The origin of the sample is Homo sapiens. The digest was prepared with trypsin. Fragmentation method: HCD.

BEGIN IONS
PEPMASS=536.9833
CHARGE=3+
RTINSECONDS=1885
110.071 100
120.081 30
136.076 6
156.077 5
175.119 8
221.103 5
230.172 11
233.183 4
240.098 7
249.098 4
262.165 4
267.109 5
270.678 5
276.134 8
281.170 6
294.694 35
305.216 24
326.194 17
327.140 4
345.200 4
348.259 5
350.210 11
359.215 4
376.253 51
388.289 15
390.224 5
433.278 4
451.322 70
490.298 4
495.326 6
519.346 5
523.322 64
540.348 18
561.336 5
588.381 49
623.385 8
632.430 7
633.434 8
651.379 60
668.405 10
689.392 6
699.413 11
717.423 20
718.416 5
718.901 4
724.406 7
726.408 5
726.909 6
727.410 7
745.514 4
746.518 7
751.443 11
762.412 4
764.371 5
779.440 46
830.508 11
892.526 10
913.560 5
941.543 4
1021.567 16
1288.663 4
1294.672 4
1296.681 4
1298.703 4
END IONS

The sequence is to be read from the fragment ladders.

The precursor, m/z 536.9833 with charge state 3+, has neutral mass 1607.928 Da.

y series (read from the C-terminus; start 19.018, water plus a proton):
y1 451.322: +432.304 = K(+304.21)
y2 588.381: +137.059 = H
y3 717.423: +129.042 = E
y4 830.508: +113.085 = L/I
Final y -> MH+: 778.43 = a stretch that the mass alone does not identify

b series read N-terminus first; origin at a proton (1.007):
b1 376.253: +375.246 = A with the terminal +304.21
b2 523.322: +147.069 = F
b3 651.379: +128.057 = Q
b4 779.440: +128.061 = Q
b5 892.526: +113.086 = L/I
b6 1021.567: +129.041 = E
From the final b ion to the full peptide (MH+, water subtracted): 569.36 = possibly H + K(+304.21)

Matched peptide: [+304.2071]-AFQQLEHK[+304.2071]. Calculated mass: 1607.928 Da. The masses do not tell L from I, so that choice is not read from the ladders.

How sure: very high
Peak identities: 110.071 H immonium; 120.081 F immonium; 249.098 EH-H2O internal; 267.109 EH internal; 276.134 FQ internal; 294.694 y2++; 305.216 whole tag; 348.259 a1; 350.210 y3-H2O++; 359.215 y3++; 376.253 b1; 451.322 y1; 495.326 a2; 523.322 b2; 588.381 y2; 623.385 a3; 651.379 b3; 699.413 y3-H2O; 717.423 y3; 751.443 a4; 762.412 b4-NH3; 779.440 b4; 830.508 y4; 892.526 b5; 941.543 y5-NH3; 1021.567 b6